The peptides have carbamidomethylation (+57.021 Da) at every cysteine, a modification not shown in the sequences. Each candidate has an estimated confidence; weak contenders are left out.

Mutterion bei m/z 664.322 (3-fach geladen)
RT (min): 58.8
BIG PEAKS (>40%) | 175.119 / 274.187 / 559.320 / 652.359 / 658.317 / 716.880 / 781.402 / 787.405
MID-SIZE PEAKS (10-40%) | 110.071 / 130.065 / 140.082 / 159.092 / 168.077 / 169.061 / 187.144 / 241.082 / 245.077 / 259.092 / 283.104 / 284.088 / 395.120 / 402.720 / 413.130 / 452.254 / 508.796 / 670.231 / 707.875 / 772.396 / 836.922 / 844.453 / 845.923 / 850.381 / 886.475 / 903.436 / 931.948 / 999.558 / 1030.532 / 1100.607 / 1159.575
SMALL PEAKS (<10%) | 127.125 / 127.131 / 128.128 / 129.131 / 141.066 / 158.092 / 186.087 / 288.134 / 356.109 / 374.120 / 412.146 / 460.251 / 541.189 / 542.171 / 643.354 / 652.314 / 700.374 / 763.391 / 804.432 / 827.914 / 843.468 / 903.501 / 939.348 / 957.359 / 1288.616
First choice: QGDEEEWTIVSTRGEVR
Conf.: high, 99%
Lower-ranked matches: nothing close
Monoisotopic mass: 1989.9392 Da
Protein: Titin (Ttn, A2ASS6)
Protein positions: 28996-29012
Taxon: Mus musculus
Measured neutral mass: 1989.944 Da
Stretches of unproven order: S11-R13, G14-E15
Peak annotations: 175.119 is y1 | 274.187 is y2 | 460.251 is y4 | 804.432 is y7 | 402.720 is y7^2+ | 903.501 is y8 | 452.254 is y8^2+ | 508.796 is y9^2+ | 559.320 is y10^2+ | 652.359 is y11^2+ | 716.880 is y12^2+ | 781.402 is y13^2+ | 845.923 is y14^2+ | 903.436 is y15^2+ | 931.948 is y16^2+ | 186.087 is b2 | 700.374 is y6-17 | 787.405 is y7-17 | 886.475 is y8-17 | 999.558 is y9-17 | 1100.607 is y10-17 | 643.354 is y11-18^2+ | 707.875 is y12-18^2+ | 772.396 is y13-18^2+ | 836.922 is y14-18^2+ | 168.077 is b2-18 | 169.061 is b2-17 | 283.104 is b3-18 | 284.088 is b3-17 | 412.146 is b4-18 | 413.130 is b4-17 | 541.189 is b5-18 | 542.171 is b5-17 | 670.231 is b6-18 | 957.359 is b8-18 | 850.381 is b15-18^2+ | 158.092 is a2 | 658.317 is p-18^3+ | 241.082 is int. EE-18 | 245.077 is int. DE | 259.092 is int. EE | 288.134 is int. WT | 356.109 is int. DEE-18 | 374.120 is int. DEE | 159.092 is immonium W

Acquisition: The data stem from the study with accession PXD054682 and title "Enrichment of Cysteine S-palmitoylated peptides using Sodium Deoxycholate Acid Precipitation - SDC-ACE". Species in the dataset: Acyrthosiphon pisum and Mus musculus. Recorded for this sample: material: tissue membrane protein fraction (pooled TMT mix of six tissues); tmt channels: kidney, heart, brain, liver, brown adipose tissue, white adipose tissue (2 replicates each), tissue mixture; extract: SDC-ACE enriched de-palmitoylated peptides; method: TMTpro labelling, high pH RP fractionation, Orbitrap Exploris 480, HCD; fraction: high pH fraction 02. Digested with trypsin. Fragmentation: HCD.